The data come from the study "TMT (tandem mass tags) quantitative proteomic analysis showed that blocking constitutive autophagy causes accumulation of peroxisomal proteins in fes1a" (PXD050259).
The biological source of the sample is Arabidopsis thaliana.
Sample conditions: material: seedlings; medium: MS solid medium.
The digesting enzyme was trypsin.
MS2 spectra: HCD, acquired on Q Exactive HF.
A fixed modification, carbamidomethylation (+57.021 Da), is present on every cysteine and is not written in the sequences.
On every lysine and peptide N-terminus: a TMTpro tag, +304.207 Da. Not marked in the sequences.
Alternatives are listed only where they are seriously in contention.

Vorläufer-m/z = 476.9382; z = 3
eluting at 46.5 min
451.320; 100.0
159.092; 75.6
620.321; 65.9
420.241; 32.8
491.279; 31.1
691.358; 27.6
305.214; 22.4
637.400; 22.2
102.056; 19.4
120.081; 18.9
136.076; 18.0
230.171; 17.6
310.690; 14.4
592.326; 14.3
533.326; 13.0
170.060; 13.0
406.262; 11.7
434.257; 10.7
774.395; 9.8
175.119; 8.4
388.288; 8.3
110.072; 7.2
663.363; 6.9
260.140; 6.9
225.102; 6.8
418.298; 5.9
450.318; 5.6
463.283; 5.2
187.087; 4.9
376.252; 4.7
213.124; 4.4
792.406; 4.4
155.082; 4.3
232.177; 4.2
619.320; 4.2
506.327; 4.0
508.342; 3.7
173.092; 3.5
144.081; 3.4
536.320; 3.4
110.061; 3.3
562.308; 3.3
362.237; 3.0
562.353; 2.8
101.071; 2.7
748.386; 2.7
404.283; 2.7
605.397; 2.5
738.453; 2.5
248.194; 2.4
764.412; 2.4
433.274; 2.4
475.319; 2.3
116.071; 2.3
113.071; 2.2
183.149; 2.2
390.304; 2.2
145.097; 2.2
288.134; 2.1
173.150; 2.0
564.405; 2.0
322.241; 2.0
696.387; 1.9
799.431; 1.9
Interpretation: DAEATWK - secure
Chemical formula: C52[13C]14H103N11[15N]4O19; Mass error: +1.5 ppm; Backbone bonds with an ion: 6 of 6; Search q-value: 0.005; Precursor neutral mass: 1427.793 Da; Order not fixed by the main ion series: none
Interpreted peaks:
451.320; 100.0 [y(1)]
159.092; 75.6 [immonium W]
620.321; 65.9 [b(3)]
420.241; 32.8 [b(1)]
491.279; 31.1 [b(2)]
691.358; 27.6 [b(4)]
305.214; 22.4 [intact tag]
637.400; 22.2 [y(2)]
102.056; 19.4 [immonium E]
120.081; 18.9 [n/a]
136.076; 18.0 [n/a]
230.171; 17.6 [n/a]
310.690; 14.4 [y(2)-17(2+)]
592.326; 14.3 [a(3)]
533.326; 13.0 [n/a]
170.060; 13.0 [n/a]
406.262; 11.7 [n/a]
434.257; 10.7 [n/a]
774.395; 9.8 [b(5)-18]
175.119; 8.4 [n/a]
388.288; 8.3 [n/a]
110.072; 7.2 [n/a]
663.363; 6.9 [a(4)]
260.140; 6.9 [internal TW-28]
225.102; 6.8 [n/a]
418.298; 5.9 [n/a]
450.318; 5.6 [n/a]
463.283; 5.2 [a(2)]
187.087; 4.9 [n/a]
376.252; 4.7 [n/a]
213.124; 4.4 [n/a]
792.406; 4.4 [b(5)]
155.082; 4.3 [internal AT-18]
232.177; 4.2 [n/a]
619.320; 4.2 [n/a]
506.327; 4.0 [n/a]
508.342; 3.7 [n/a]
173.092; 3.5 [internal AT]
144.081; 3.4 [n/a]
536.320; 3.4 [n/a]
110.061; 3.3 [n/a]
562.308; 3.3 [n/a]
362.237; 3.0 [n/a]
562.353; 2.8 [n/a]
101.071; 2.7 [n/a]
748.386; 2.7 [n/a]
404.283; 2.7 [n/a]
605.397; 2.5 [n/a]
738.453; 2.5 [y(3)]
248.194; 2.4 [n/a]
764.412; 2.4 [a(5)]
433.274; 2.4 [n/a]
475.319; 2.3 [n/a]
116.071; 2.3 [n/a]
113.071; 2.2 [n/a]
183.149; 2.2 [n/a]
390.304; 2.2 [n/a]
145.097; 2.2 [internal AT-28]
288.134; 2.1 [internal TW]
173.150; 2.0 [n/a]
564.405; 2.0 [n/a]
322.241; 2.0 [n/a]
696.387; 1.9 [n/a]
799.431; 1.9 [n/a]